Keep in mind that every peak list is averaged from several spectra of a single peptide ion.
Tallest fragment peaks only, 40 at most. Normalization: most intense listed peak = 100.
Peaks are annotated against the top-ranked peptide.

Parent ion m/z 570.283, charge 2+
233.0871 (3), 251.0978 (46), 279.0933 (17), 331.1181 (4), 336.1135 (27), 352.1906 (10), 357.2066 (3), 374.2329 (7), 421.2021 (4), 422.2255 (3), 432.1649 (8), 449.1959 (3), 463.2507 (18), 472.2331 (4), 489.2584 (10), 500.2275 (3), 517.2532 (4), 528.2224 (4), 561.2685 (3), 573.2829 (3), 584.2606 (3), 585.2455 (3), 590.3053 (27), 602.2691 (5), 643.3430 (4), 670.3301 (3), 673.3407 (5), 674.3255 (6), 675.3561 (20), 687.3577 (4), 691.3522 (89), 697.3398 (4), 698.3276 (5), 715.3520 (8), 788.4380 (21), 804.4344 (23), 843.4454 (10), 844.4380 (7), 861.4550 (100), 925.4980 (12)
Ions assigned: y3 at 374.23, y4 at 489.26, y5 at 590.31, y6 at 691.35, y7 at 804.43, y8 at 861.46, b2 at 279.09, b3 at 336.11, b4 at 449.20, y3-NH3 at 357.21, y4-NH3 at 472.23, y5-NH3 at 573.28, y6-H2O at 673.34, y6-NH3 at 674.33, y8-H2O at 843.45, y8-H2O^2+ at 422.23, a2 at 251.10, a4 at 421.20, parent-H2O^2+ at 561.27, int TDN at 331.12, int TTDN at 432.16, y8-H2O isotope at 844.44
Match: DYGLTTDNIK (confidence 0.99)
Monoisotopic mass: 1138.5506 Da
Matched intensity: 75%
Cleavages seen: 6 of 9
Protein match: 3-hydroxyindolin-2-one monooxygenase (CYP71C1, Q43250)
Position in protein: 309-318
Organism: Zea mays

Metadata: The sample under study is from Zea mays. Which fragmentation method? CID.